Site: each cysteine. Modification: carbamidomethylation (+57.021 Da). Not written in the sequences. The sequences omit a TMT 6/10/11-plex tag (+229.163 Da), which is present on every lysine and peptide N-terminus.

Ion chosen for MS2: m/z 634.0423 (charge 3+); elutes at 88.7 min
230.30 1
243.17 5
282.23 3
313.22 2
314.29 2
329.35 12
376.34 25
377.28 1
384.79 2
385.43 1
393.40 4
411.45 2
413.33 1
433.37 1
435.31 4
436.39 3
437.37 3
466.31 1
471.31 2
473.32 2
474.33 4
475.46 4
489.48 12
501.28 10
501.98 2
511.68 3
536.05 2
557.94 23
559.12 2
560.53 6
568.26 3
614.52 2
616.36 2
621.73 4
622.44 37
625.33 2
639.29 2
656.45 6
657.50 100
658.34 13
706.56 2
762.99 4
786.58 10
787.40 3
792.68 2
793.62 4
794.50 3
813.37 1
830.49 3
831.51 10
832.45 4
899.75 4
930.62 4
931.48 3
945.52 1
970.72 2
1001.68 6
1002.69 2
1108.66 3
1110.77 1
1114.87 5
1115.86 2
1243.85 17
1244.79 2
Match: GDVTTQVALQ[Deamidated]PALK, 98%
PTMs: deamidation on Q10; Elemental formula: C79[13C]8H148N18[15N]2O26; Calculated mass: 1899.1083 Da; Share of listed intensity explained: 77%; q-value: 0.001; Protein match: Superoxide dismutase [Mn], mitochondrial (Sod2, P09671); Position in protein: 76-89; Organism: Mus musculus; Neutral mass: 1899.105 Da
Matched peaks: y4 (657.50); b10 2+ (622.44); y1 (376.34); b9 2+ (557.94); b10 (1243.85); y4 isotope (658.34); y4 2+ (329.35); y2 (489.48); b3 or b8 2+ (501.28); b6 (831.51); y5 (786.58); y3 (560.53); b8 (1001.68); b9 (1114.87); b13 2+ (762.99); b6 isotope (832.45); y6 (899.75); b7 (930.62); y5 isotope (787.40); b7 isotope (931.48); b12 2+ (706.56); y7 (970.72); b9 isotope (1115.86); b10 isotope (1244.79); b8 isotope (1002.69); y1 isotope (377.28)

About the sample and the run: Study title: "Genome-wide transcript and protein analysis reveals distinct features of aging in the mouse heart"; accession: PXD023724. Sample species: Mus musculus. Experimental condition: strain: Diversity Outbred; material: heart; mixed in run: 10 mice of ages 6, 12 and 18 months, both sexes. The enzyme used for digestion was trypsin. These are CID spectra acquired on Orbitrap Fusion. Low-resolution MS/MS; allow 0.5 m/z on fragment masses.